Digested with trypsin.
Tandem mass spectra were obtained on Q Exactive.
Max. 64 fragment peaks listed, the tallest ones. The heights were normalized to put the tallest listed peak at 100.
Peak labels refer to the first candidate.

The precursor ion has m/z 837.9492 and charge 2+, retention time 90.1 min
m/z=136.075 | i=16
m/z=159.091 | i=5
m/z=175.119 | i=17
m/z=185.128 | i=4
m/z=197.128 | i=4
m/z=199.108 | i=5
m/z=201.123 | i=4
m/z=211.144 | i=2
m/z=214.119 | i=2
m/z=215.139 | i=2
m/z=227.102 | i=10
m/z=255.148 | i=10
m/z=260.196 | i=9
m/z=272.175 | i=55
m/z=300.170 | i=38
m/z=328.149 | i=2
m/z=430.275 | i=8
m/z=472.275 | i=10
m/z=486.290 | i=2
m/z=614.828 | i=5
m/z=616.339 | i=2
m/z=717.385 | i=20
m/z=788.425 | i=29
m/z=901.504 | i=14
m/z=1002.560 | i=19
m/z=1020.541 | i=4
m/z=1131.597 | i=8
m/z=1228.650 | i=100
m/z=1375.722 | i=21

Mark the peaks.
Imm-W (159.091) | y1 (175.119) | int. LA (185.128) | int. TL-H2O (197.128) | int. PE-CO (199.108) | int. TL (215.139) | int. PE (227.102) | a2 (272.175) | b2 (300.170) | int. PET (328.149) | y4 (430.275) | y12 2+ (614.828) | y6 (616.339) | y7 (717.385) | y8 (788.425) | y9 (901.504) | y10 (1002.560) | y11 (1131.597) | y12 (1228.650) | y13 (1375.722)

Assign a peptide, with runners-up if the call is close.
WLFPETLATADVVGR
Chance of being right: 0.99

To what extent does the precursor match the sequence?
The error is +3.7 ppm relative to the theoretical m/z of 837.9461.